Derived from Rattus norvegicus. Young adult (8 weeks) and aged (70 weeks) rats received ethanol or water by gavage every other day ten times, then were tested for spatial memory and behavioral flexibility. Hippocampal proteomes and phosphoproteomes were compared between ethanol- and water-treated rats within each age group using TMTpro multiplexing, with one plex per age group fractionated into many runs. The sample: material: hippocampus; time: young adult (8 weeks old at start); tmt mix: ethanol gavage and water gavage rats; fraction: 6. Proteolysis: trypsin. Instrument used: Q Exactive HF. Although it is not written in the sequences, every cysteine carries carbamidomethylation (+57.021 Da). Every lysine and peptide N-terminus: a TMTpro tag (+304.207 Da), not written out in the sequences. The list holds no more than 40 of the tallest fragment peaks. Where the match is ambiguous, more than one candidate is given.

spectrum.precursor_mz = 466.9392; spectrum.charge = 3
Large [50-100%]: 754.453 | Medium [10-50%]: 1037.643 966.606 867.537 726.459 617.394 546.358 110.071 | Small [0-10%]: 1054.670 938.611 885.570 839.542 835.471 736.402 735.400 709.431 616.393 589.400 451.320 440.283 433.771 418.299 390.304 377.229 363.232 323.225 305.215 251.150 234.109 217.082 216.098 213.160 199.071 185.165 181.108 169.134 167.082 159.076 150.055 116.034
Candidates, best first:
- LQAHLVAQTN | very strong, 99%
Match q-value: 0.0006 | From protein: Myc box-dependent-interacting protein 1 (Bin1, O08839) | Protein positions: 190-199 | Observed mass: 1397.796 Da | Termini: one end was not made by the enzyme | Order taken from the database: T9-N10
Identified fragments: 110.071 (imm H) | 116.034 (y1-NH3) | 185.165 (internal LV-CO) | 213.160 (internal LV) | 216.098 (y2-H2O) | 217.082 (y2-NH3) | 234.109 (y2) | 251.150 (internal HL) | 305.215 (whole tag) | 390.304 (a1) | 418.299 (b1) | 546.358 (b2) | 589.400 (a3) | 617.394 (b3) | 726.459 (a4) | 754.453 (b4) | 839.542 (a5) | 867.537 (b5) | 938.611 (a6) | 966.606 (b6) | 1037.643 (b7)